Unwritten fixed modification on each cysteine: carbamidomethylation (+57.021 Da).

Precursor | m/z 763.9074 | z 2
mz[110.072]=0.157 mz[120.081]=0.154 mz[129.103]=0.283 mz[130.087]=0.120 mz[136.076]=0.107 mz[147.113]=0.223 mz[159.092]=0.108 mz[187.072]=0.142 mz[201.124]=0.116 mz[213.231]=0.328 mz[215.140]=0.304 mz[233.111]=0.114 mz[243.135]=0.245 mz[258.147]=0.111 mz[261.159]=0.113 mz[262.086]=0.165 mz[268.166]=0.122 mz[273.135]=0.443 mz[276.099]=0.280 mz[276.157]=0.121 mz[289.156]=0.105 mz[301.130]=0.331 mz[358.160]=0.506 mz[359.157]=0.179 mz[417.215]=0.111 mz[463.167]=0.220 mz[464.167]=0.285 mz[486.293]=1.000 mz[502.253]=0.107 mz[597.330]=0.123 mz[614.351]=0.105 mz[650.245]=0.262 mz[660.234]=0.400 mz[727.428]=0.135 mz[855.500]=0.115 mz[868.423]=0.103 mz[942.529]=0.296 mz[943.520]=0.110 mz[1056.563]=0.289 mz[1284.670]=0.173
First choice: LEDLNSQLQPLEK
Match probability: 99%
Calculated mass: 1525.7988 Da | Precursor error: +1.0 ppm | Share of listed intensity explained: 48% | Cleavages seen: 10 of 12 | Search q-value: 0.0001 | Organism: Danio rerio | Measured neutral mass: 1525.800 Da
Annotation:
m/z 147.113: y(1)
m/z 276.157: y(2)
m/z 486.293: y(4)
m/z 614.351: y(5)
m/z 727.428: y(6)
m/z 855.500: y(7)
m/z 942.529: y(8)
m/z 1056.563: y(9)
m/z 1284.670: y(11)
m/z 243.135: b(2)
m/z 358.160: b(3)
m/z 129.103: y(1)-H2O
m/z 130.087: y(1)-NH3
m/z 258.147: y(2)-H2O
m/z 597.330: y(5)-NH3
m/z 215.140: a(2)

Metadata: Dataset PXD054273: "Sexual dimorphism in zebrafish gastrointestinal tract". Species: Danio rerio. The protease here was trypsin. Mass spectrometer: Q Exactive HF. Fragmentation method: HCD.